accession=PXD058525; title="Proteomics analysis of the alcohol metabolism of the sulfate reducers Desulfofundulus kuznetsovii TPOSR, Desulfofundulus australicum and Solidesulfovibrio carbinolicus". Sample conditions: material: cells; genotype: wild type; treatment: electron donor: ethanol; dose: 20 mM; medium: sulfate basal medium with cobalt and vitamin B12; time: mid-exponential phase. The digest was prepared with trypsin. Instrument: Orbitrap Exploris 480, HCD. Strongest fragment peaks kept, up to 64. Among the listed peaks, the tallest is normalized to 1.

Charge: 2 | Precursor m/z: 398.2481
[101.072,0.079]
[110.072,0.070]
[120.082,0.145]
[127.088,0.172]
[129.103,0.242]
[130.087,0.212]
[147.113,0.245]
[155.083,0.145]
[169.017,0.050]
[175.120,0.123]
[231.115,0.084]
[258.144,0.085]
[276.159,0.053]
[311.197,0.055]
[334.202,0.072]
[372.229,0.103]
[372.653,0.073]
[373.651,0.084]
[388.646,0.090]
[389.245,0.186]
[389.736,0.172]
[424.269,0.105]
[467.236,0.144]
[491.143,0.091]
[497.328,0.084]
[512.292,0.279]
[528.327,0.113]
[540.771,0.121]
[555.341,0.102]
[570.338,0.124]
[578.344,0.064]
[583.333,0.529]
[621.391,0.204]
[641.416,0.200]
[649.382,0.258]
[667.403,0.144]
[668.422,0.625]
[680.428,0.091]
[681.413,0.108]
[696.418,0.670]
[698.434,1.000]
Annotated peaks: 127.088 a2 | 129.103 y1-H2O | 130.087 y1-NH3 | 147.113 y1 | 155.083 b2 | 258.144 y3-NH3 | 372.229 y4 | 389.245 p-H2O^2+ | 389.736 p-NH3^2+ | 424.269 b4 | 528.327 y5 | 578.344 b6 | 641.416 y6 | 649.382 b7 | 681.413 y7-NH3 | 698.434 y7
Plausible peptides: {"PGIRPGAK": "very high, 99%"}
Mods: none
Chemical formula: C35H62N12O9
Calculated mass: 794.4763 Da
Mass error: +6.7 ppm
Cleavages seen: 6 of 7
Measured neutral mass: 794.482 Da